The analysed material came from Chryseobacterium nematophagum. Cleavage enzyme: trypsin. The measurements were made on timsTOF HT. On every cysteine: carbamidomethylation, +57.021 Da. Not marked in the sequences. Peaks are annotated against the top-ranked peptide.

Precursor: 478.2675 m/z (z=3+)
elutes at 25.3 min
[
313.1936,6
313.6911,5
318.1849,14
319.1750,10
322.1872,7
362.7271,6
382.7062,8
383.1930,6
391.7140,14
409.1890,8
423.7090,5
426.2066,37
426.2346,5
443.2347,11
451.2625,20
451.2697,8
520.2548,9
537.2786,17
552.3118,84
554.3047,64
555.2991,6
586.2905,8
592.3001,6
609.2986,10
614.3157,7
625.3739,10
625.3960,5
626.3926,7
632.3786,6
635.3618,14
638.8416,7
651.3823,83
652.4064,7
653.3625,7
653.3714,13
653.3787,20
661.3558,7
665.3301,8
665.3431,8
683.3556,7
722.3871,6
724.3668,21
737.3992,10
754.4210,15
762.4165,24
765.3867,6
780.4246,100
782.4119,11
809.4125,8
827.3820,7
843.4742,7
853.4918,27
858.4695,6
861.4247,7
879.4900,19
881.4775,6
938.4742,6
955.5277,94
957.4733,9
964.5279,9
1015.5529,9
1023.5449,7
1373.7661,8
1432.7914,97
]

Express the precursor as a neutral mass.
From (m/z − 1.00728) × 3 we get 1431.781 Da.

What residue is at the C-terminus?
R, that is, arginine.

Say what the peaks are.
451.2697: y(3) +YLR; 552.3118: y(4) +T; 651.3823: y(5) +V; 780.4246: y(6) +Q[+0.9840]; 879.4900: y(7) +V; 638.8416: y(11) 2+; 426.2346: y(11) 3+; 426.2066: b(4); 554.3047: b(5) +K; 653.3714: b(6) +V; 782.4119: b(7) +Q[+0.9840]; 391.7140: b(7) 2+; 881.4775: b(8) +V; 762.4165: y(6)-H2O; 409.1890: b(4)-NH3; 537.2786: b(5)-NH3; 635.3618: b(6)-H2O; 318.1849: b(6)-H2O 2+; 765.3867: b(7)-NH3; 382.7062: b(7)-H2O 2+; 383.1930: b(7)-NH3 2+; 964.5279: b(9)-H2O; 625.3739: a(6); 754.4210: a(7); 853.4918: a(8); 1432.7914: prec

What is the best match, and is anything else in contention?
RPGDKVQ[+0.9840]VTYLR (99%)